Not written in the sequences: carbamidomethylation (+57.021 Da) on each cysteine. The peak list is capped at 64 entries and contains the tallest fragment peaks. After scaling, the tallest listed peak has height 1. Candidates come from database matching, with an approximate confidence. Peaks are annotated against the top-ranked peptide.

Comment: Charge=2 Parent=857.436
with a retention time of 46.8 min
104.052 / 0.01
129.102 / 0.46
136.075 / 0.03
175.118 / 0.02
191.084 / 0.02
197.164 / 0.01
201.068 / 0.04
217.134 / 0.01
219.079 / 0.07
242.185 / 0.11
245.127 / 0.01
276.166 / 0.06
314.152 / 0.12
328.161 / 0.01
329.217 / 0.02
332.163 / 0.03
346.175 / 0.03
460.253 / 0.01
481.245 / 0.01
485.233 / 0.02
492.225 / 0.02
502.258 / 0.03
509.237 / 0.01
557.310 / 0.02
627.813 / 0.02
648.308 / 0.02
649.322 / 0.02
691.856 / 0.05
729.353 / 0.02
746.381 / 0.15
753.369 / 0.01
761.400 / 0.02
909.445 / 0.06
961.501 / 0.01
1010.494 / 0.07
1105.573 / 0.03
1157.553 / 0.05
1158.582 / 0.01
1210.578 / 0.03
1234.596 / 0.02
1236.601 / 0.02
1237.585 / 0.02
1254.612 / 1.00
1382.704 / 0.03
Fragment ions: y1 175.118, y2 276.166, y4 502.258, y5 649.322, y6 746.381, y7 909.445, y8 1010.494, y9 1157.553, y10 1254.612, y10++ 627.813, y11 1382.704, y11++ 691.856, b2 219.079, b3 332.163, b4 460.253, b5 557.310, y4-NH3 485.233, y6-NH3 729.353, y10-H2O 1236.601, y10-NH3 1237.585, b2-H2O 201.068, b3-H2O 314.152, a2 191.084, int PF-CO 217.134, int LK 242.185, int PF 245.127, int SLK 329.217, int PFT 346.175, int PFTY 509.237, immonium M 104.052, immonium Y 136.075
Best candidate: MSLKPFTYPFPETR, near certain
Modifications: none; Explained intensity: 77%; Measured neutral mass: 1712.857 Da; Order not shown by the fragments: M1-S2, P11-E12

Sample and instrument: The sample: run type: standard. Precursors were fragmented using HCD. Source: synthetic peptides.